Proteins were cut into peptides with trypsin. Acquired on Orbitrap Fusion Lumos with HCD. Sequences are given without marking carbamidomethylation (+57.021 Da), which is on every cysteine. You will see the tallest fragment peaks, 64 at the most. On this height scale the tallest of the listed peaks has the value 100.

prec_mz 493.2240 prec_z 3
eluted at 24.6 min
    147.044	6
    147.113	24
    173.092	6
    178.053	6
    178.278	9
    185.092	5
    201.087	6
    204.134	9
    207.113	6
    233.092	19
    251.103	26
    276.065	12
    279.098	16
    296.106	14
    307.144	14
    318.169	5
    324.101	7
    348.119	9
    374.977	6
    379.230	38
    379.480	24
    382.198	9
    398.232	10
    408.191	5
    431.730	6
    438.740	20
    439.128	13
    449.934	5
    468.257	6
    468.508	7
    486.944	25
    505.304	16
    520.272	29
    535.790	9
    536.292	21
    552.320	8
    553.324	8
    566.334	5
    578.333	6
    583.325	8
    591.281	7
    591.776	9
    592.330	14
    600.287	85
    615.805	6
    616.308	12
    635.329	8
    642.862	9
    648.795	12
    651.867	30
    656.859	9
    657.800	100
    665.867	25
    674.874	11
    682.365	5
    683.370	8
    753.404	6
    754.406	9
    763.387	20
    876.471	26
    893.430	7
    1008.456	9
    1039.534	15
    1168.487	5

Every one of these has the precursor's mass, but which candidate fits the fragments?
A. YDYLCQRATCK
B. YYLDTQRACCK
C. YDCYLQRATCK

(C)

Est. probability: 0.99
Annotated peaks:
y10++: 657.80
y9++: 600.29
y8++: 520.27
a2: 251.10
y7: 876.47
y1: 147.11
y6: 763.39
y7++: 438.74
b2: 279.10
y8: 1039.53
y2: 307.14
int(CY-CO): 296.11
b3: 439.13
y10-H2O++: 648.80
int(DC): 276.07
y6++: 382.20
y9-NH3++: 591.78
y5: 635.33
int(CY): 324.10
y9-H2O++: 591.28
int(AT): 173.09
y3: 408.19
y5++: 318.17